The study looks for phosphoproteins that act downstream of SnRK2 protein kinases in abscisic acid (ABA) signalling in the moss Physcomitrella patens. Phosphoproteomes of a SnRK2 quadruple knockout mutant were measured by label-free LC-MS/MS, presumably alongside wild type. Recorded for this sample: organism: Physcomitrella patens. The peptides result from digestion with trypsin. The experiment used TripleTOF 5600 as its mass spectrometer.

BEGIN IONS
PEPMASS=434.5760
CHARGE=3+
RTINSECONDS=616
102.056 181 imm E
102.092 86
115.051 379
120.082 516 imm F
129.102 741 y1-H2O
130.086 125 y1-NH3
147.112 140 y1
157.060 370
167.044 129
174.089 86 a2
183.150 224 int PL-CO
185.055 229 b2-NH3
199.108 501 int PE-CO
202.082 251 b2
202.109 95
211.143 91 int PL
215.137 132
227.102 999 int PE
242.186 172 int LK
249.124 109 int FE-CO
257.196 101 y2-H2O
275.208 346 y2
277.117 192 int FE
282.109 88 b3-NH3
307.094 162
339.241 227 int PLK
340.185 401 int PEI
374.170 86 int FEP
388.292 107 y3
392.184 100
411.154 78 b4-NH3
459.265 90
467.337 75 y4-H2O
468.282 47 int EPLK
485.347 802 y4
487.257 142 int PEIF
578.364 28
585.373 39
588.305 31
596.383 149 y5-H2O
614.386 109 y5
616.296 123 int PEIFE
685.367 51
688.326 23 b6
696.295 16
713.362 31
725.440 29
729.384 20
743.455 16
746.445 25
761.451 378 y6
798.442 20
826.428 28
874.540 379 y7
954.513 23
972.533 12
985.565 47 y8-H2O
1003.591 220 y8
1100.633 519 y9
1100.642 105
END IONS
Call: SNPEIFEPLKK [firm]
Modifications: none | Elemental formula: C60H96N14O18 | Precursor mass error: +2.7 ppm | Share of listed intensity explained: 82% | Bonds covered: 9 of 10 | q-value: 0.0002 | Measured neutral mass: 1300.706 Da | Order not fixed by the main ion series: S1-N2